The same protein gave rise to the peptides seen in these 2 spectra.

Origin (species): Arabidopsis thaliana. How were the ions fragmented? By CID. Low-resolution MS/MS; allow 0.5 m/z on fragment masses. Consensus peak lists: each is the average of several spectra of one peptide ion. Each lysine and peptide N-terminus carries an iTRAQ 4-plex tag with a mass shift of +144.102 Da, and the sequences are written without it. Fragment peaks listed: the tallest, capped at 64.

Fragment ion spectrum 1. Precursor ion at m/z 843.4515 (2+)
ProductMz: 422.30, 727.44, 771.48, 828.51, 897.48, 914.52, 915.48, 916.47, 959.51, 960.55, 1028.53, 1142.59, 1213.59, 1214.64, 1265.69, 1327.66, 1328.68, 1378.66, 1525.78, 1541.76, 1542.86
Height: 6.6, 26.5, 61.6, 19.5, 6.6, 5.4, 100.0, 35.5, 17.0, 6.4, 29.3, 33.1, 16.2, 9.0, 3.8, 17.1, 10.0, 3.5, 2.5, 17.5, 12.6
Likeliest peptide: TINANIGMFGTMK, 0.99
Peak identities:
422.30 y2
727.44 y5
915.48 y7
1028.53 y8
1142.59 y9
1213.59 y10
1327.66 y11
771.48 b6
828.51 b7
959.51 b8
897.48 y7-H2O
1378.66 b12-NH3
916.47 y7 isotope
960.55 b8 isotope
1214.64 y10 isotope
1328.68 y11 isotope

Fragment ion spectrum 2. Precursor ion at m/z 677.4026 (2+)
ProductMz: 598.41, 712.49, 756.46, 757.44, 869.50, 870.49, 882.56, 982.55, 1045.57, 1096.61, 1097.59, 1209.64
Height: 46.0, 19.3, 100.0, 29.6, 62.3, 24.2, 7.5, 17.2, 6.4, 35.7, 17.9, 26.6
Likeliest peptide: LNLINSTYK, 0.99
Peak identities:
756.46 y5
869.50 y6
982.55 y7
1096.61 y8
598.41 b4
712.49 b5
882.56 b7-H2O
1045.57 b8-H2O
757.44 y5 isotope
870.49 y6 isotope
1097.59 y8 isotope

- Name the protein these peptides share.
  ATP synthase subunit b, chloroplastic (atpF, P56759).

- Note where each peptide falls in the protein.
  LNLINSTYK (108-116), TINANIGMFGTMK (168-180).

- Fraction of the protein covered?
  They cover 22 of 184 residues (12%).